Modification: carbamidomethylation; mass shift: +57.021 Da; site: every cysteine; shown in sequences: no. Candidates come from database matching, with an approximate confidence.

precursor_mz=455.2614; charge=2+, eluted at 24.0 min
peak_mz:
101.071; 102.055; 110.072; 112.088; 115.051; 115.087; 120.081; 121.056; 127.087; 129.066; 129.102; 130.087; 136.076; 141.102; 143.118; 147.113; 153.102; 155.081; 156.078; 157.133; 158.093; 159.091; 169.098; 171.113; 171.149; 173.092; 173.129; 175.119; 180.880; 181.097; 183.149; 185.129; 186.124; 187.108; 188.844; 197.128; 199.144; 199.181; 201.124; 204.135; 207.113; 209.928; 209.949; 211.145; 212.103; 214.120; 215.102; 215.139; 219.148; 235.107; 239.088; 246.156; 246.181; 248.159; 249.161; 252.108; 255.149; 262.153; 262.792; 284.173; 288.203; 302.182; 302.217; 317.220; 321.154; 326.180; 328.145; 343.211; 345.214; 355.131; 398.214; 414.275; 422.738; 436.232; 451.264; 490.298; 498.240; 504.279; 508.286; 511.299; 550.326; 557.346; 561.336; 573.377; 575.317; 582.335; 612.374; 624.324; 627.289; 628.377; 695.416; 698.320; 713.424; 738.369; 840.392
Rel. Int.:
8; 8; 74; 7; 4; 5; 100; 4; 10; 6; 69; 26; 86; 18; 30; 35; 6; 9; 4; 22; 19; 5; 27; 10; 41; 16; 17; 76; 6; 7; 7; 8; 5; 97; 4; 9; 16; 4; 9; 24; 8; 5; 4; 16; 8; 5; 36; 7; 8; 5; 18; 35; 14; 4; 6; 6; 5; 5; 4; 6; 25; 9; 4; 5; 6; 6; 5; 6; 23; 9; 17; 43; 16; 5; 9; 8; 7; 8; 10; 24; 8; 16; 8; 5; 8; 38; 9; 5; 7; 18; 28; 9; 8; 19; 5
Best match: DVLALGGHK
Confidence: almost certain
Modified residues: none
Formula: C40H68N12O12
Monoisotopic mass: 908.5080 Da
Explained intensity: 29%
Cleavages seen: 6 of 8
Species: Phaeodactylum tricornutum
Precursor neutral mass: 908.508 Da
Annotated peaks:
- 110.07: H immonium
- 129.10: y1-H2O
- 130.09: y1-NH3
- 147.11: y1
- 187.11: a2
- 215.10: b2
- 252.11: int(GGH)
- 284.17: y2
- 398.21: y4
- 511.30: y5
- 582.34: y6
- 695.42: y7

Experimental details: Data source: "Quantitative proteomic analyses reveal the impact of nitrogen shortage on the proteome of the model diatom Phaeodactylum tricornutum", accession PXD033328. Derived from Phaeodactylum tricornutum. Recorded for this sample: strain: Pt1 CCMP2561; material: cells; time: 7 days. Digestion was done with trypsin. Mass spectrometer Q Exactive HF, fragmentation HCD.